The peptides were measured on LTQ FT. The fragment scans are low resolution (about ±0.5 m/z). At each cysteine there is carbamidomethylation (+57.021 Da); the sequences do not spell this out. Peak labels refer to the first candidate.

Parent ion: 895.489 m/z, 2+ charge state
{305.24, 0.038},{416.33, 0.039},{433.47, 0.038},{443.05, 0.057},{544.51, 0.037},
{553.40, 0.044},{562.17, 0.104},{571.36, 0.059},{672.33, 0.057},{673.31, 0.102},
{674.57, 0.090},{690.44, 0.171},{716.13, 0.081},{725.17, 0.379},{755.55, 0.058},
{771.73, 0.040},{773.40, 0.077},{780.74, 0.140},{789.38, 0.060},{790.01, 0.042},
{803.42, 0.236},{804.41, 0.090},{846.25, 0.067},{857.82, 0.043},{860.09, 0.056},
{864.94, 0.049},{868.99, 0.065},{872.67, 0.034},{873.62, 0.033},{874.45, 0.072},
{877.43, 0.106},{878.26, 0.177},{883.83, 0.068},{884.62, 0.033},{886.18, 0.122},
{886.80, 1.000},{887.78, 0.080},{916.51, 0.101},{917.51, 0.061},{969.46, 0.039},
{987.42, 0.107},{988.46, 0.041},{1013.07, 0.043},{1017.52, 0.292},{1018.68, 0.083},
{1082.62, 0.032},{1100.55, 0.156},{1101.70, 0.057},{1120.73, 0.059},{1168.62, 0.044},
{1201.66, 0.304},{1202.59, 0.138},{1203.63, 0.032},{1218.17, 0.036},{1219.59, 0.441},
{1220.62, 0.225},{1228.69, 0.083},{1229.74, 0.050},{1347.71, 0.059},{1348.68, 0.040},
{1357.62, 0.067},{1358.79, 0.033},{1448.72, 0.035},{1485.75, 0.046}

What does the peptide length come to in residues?
15 residues long.

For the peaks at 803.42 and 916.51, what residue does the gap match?
Observed difference: 113.09. Matching residue: leucine or isoleucine (L/I). Residue mass: 113.08.

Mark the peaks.
- y3, 305.24
- y5, 562.17
- y6, 690.44
- y7, 803.42
- y8, 916.51
- y9, 1017.52
- y11, 1347.71
- y11^2, 674.57
- y12, 1448.72
- y12^2, 725.17
- y13^2, 789.38
- b6, 773.40
- b7, 874.45
- b8, 987.42
- b9, 1100.55
- b10, 1228.69
- b11, 1357.62
- b12, 1485.75
- y6-H2O, 672.33
- y6-NH3, 673.31
- y12-H2O^2, 716.13
- b8-H2O, 969.46
- b9-H2O, 1082.62
- prec-H2O^2, 886.80
- y7 M+1, 804.41
- y8 M+1, 917.51
- b8 M+1, 988.46
- y9 M+1, 1018.68
- b9 M+1, 1101.70
- b10 M+1, 1229.74
- y11 M+1, 1348.68
- b11 M+1, 1358.79

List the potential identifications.
VLETK(+15.99)WTLLQEQGTK, 99%

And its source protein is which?
Keratin, type II cytoskeletal 6A (KRT6A, P02538), residues 190 to 204.